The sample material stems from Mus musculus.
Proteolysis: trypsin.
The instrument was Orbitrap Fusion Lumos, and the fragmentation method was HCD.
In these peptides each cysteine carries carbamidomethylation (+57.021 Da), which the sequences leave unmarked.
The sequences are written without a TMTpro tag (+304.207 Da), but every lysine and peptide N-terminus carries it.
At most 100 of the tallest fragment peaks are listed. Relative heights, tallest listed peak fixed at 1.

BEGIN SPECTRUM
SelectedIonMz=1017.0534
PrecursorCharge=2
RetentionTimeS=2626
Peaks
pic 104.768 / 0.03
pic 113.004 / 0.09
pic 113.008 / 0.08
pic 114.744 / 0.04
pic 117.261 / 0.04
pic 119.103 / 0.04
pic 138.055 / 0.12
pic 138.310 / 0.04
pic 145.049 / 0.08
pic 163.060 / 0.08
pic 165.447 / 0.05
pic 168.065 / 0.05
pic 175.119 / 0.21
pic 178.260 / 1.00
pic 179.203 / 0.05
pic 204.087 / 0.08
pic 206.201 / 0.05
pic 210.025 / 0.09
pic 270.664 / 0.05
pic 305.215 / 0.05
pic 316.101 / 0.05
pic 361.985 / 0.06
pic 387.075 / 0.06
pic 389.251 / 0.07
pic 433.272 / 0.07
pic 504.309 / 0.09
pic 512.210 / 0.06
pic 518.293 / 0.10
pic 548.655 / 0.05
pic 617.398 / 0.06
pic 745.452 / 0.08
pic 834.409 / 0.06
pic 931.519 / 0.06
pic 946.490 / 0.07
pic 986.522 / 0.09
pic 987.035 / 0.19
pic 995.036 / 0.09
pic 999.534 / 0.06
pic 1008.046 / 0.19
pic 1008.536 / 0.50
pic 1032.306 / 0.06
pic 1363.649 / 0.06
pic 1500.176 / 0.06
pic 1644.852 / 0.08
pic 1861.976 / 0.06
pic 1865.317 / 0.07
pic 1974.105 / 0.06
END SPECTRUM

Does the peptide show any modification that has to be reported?
No, there is none to report.

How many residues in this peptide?
Number of residues: 15.

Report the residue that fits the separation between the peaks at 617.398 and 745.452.
Measured gap 128.054 versus residue mass 128.059: a match to glutamine (Q).

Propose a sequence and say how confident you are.
QALQGEREGLEETLR
Reliability: 0.99
Other candidates: none

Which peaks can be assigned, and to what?
1008.54  precursor-NH3++
175.12  y1
1008.05  precursor-H2O++
518.29  y4
504.31  b2
1644.85  b12
745.45  b4
433.27  b1
946.49  y8
389.25  y3
931.52  b6
617.40  b3
305.22  tag ion

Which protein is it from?
Neurofilament light polypeptide (Nefl, P08551), residues 158 to 172.

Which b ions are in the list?
b1, b2, b3, b4, b6 and b12.

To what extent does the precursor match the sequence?
The expected m/z is 1017.0510, making the error +2.4 ppm.

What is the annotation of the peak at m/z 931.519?
mz=931.519; ion=b6; description=the first 6 residues (QALQGE), charge 1+